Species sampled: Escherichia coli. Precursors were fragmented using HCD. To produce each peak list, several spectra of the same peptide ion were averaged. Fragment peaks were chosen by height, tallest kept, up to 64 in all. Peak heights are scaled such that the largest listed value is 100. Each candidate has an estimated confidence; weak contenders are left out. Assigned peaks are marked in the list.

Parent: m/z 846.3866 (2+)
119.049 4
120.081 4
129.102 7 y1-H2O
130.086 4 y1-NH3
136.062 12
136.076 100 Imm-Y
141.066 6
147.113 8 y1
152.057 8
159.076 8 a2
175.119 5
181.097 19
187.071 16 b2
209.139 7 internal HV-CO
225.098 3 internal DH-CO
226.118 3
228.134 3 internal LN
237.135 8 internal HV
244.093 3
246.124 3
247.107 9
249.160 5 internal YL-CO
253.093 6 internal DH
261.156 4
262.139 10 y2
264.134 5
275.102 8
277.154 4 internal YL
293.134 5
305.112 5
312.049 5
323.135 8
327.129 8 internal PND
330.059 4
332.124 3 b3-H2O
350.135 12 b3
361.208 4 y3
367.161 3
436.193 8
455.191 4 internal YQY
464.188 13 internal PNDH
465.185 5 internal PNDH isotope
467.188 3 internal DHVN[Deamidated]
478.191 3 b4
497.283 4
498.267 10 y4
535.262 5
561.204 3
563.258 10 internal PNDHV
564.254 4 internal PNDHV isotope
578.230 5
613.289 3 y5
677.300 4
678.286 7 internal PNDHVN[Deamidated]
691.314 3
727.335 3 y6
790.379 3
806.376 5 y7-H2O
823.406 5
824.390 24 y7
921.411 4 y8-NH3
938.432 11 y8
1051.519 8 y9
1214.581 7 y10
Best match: GEYQYLNPNDHVN[Deamidated]K (98%)
Monoisotopic mass: 1690.7587 Da | Share of listed intensity explained: 68% | From protein: Aspartate ammonia-lyase (aspA, P0AC38) | Location: 127-140 | Organism: Escherichia coli